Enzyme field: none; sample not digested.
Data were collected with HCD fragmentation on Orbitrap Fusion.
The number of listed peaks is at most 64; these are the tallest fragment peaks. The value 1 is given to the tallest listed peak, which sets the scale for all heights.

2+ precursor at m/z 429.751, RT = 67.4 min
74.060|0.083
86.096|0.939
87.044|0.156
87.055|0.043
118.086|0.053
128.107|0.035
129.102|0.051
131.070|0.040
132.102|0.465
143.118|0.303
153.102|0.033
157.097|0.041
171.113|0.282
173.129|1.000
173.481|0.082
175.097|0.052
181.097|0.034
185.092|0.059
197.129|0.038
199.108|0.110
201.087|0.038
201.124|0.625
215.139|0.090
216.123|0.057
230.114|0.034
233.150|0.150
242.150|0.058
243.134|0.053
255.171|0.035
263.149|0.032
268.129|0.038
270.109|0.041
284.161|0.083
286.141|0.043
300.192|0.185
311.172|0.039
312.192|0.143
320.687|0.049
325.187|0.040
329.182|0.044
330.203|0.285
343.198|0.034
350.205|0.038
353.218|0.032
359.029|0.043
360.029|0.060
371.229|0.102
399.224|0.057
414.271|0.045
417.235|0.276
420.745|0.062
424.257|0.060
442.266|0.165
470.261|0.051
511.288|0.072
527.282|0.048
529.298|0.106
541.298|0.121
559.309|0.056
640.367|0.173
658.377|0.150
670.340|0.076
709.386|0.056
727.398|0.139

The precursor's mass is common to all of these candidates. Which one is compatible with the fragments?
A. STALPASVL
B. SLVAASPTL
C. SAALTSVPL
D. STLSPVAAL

SLVAASPTL, listed as B. Matched b and y ions: 4 for A, 12 for B, 4 for C and 2 for D.

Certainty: very strong, 98%
Peak annotations:
- immonium T, 74.060
- immonium L/I, 86.096
- y1+, 132.102
- internal-VA-CO, 143.118
- internal-SP-CO, 157.097
- internal-VA, 171.113
- a2+, 173.129
- internal-PT-H2O, 181.097
- internal-SP, 185.092
- internal-PT, 199.108
- b2+, 201.124
- y2-H2O+, 215.139
- internal-AAS, 230.114
- y2+, 233.150
- internal-VAA, 242.150
- internal-SPT-H2O, 268.129
- internal-SPT, 286.141
- b3+, 300.192
- y3-H2O+, 312.192
- internal-VAAS, 329.182
- y3+, 330.203
- b4-H2O+, 353.218
- b4+, 371.229
- y4-H2O+, 399.224
- a5+, 414.271
- y4+, 417.235
- precursor-H2O++, 420.745
- b5-H2O+, 424.257
- b5+, 442.266
- y5-H2O+, 470.261
- b6-H2O+, 511.288
- b6+, 529.298
- y6-H2O+, 541.298
- y6+, 559.309
- y7-H2O+, 640.367
- y7+, 658.377
- b8-H2O+, 709.386
- b8+, 727.398